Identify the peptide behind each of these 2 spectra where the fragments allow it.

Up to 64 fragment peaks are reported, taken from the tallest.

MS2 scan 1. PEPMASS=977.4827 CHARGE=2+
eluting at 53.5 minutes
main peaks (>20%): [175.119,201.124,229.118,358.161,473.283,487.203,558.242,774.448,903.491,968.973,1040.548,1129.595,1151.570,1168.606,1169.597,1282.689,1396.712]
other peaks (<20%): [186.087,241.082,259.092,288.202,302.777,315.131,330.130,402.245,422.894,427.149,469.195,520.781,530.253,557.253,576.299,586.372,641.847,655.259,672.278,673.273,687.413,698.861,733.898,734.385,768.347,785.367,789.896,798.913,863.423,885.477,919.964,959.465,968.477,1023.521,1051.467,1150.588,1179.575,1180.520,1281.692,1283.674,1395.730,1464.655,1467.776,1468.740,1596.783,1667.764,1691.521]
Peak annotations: 175.119 -> y1 +R; 288.202 -> y2 +L; 402.245 -> y3 +N; 473.283 -> y4 +A; 586.372 -> y5 +L; 687.413 -> y6 +T; 774.448 -> y7 +S; 903.491 -> y8 +E; 1040.548 -> y9 +H; 520.781 -> y9^2+; 1169.597 -> y10 +Q(deam); 1282.689 -> y11 +I; 641.847 -> y11^2+; 1396.712 -> y12 +N; 698.861 -> y12^2+; 1467.776 -> y13 +A; 734.385 -> y13^2+; 1596.783 -> y14 +E; 798.913 -> y14^2+; 863.423 -> y15^2+ +E; 919.964 -> y16^2+ +L; 229.118 -> b2 +DL; 358.161 -> b3 +E; 487.203 -> b4 +E; 558.242 -> b5 +A; 672.278 -> b6 +N; 785.367 -> b7 +I; 1051.467 -> b9 +Q(deam)H; 1180.520 -> b10 +E; 885.477 -> y8-H2O; 1023.521 -> y9-NH3; 1151.570 -> y10-H2O; 576.299 -> y10-H2O^2+; 789.896 -> y14-H2O^2+; 469.195 -> b4-H2O; 655.259 -> b6-NH3; 768.347 -> b7-NH3; 1464.655 -> b13-NH3; 201.124 -> a2; 968.477 -> parent-H2O^2+; 968.973 -> parent-NH3^2+; 186.087 -> int. AN; 241.082 -> int. EE-H2O; 259.092 -> int. EE; 315.131 -> int. EAN; 330.130 -> int. EEA
Shortlist:
- DLEEANIQ(deam)HESTLANLR (0.55)
- DLEEAN(deam)IQHESTLANLR (0.40)

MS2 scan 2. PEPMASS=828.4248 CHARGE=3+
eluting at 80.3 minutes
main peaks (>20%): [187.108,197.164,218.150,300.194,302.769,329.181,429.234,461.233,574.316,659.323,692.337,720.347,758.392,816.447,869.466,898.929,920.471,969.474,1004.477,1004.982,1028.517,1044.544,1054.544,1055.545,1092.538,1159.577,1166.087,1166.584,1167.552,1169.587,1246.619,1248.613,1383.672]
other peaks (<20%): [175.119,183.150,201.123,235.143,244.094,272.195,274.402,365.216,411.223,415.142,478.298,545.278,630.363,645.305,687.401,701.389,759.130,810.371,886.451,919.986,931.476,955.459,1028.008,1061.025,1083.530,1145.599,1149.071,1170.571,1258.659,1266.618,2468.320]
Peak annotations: 218.150 -> y2 +AK; 461.233 -> y4 +NE; 574.316 -> y5 +L; 687.401 -> y6 +L; 816.447 -> y7 +E; 931.476 -> y8 +D; 1044.544 -> y9 +L; 1159.577 -> y10 +D; 1246.619 -> y11 +S; 1383.672 -> y12 +H; 692.337 -> y12^2+; 919.986 -> y16^2+; 1028.008 -> y18^2+ +SE; 1092.538 -> y19^2+ +E; 1149.071 -> y20^2+ +L; 300.194 -> b2 +K(cm)L; 429.234 -> b3 +E; 645.305 -> b5 +SE; 758.392 -> b6 +L; 886.451 -> b7 +Q; 720.347 -> b12^2+; 898.929 -> b15^2+ +LDE; 955.459 -> b16^2+ +L; 201.123 -> y2-NH3; 329.181 -> y3-H2O; 1083.530 -> y19-H2O^2+; 411.223 -> b3-H2O; 969.474 -> b8-H2O; 272.195 -> a2; 244.094 -> int. NE; 1028.517 -> y18^2+ isotope
Shortlist:
- K(cm)LESELQTLHSDLDELLNEAK (0.75)
- none of these (0.25)

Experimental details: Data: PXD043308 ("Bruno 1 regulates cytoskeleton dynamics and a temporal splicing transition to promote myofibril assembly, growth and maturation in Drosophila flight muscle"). In terms of species, the sample is from Drosophila melanogaster. Sample conditions: material: flight muscle. Enzyme used for proteolysis: trypsin. For these measurements the instrument was Q Exactive HF and fragmentation was done by HCD.